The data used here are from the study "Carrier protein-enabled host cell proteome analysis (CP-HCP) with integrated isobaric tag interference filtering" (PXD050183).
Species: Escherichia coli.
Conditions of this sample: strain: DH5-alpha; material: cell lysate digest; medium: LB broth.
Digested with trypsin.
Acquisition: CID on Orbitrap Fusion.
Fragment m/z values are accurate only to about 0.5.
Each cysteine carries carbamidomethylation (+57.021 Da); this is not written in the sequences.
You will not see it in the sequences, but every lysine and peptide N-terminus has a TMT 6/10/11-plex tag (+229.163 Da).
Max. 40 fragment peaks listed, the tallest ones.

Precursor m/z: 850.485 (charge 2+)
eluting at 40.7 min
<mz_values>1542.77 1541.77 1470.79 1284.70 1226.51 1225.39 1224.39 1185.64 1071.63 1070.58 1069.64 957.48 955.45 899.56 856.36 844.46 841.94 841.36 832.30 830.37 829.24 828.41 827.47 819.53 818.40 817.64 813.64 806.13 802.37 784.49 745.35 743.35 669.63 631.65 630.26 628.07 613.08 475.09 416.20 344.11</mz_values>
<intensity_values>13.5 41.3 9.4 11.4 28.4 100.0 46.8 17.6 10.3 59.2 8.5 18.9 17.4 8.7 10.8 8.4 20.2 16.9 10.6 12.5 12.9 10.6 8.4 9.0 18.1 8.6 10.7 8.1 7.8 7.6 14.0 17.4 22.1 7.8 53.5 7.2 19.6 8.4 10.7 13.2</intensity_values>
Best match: GEVDILVNNAGITR 99%
Calculated monoisotopic mass: 1698.9467 Da
Matched intensity: 39%
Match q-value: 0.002
Protein match: 3-oxoacyl-[acyl-carrier-protein] reductase FabG (fabG, P0AEK2)
Position in protein: 78-91
Organism: Escherichia coli
Explained peaks:
416.20  b2
630.26  b4
743.35  b5
745.35  y7
827.47  y8-NH3
828.41  a6
841.36  precursor-H2O++
844.46  y8
856.36  b6
955.45  b7
957.48  y9
1069.64  b8
1070.58  y10
1071.63  y10 isotope
1185.64  y11
1284.70  y12